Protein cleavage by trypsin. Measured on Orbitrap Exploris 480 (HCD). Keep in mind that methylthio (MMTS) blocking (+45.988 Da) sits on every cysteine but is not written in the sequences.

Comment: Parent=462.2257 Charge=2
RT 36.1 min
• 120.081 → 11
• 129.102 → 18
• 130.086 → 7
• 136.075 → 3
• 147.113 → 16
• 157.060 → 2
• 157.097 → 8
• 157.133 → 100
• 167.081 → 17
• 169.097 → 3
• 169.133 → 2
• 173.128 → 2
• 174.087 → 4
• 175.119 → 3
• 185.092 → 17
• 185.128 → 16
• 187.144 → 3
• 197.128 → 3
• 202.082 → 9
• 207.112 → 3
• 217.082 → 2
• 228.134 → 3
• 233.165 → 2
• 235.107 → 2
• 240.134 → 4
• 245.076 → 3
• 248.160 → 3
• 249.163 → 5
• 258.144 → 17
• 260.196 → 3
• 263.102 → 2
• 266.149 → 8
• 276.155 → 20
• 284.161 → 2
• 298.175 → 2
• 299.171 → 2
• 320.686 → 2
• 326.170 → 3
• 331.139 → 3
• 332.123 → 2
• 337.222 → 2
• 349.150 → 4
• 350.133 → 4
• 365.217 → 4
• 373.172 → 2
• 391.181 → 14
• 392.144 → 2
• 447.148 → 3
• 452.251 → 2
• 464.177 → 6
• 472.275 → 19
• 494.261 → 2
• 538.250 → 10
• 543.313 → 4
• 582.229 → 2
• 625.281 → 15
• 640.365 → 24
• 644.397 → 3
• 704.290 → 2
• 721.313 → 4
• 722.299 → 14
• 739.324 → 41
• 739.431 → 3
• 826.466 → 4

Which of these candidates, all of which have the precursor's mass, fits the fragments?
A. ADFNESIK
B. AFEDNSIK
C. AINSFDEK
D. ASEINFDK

The answer is C.

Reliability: 99%
Peak labels: 147.113 y1, 276.155 y2, 391.181 y3, 538.250 y4, 625.281 y5, 739.324 y6, 185.128 b2, 299.171 b3, 129.102 y1-H2O, 130.086 y1-NH3, 258.144 y2-H2O, 373.172 y3-H2O, 721.313 y6-H2O, 722.299 y6-NH3, 157.133 a2, 174.087 internal NS-CO, 202.082 internal NS, 207.112 internal SF-CO, 217.082 internal DE-CO, 228.134 internal IN, 235.107 internal SF, 245.076 internal DE, 263.102 internal FD, 331.139 internal NSF-H2O, 332.123 internal SFD-H2O, 349.150 internal NSF, 350.133 internal SFD, 392.144 internal FDE, 464.177 internal NSFD, 120.081 immonium F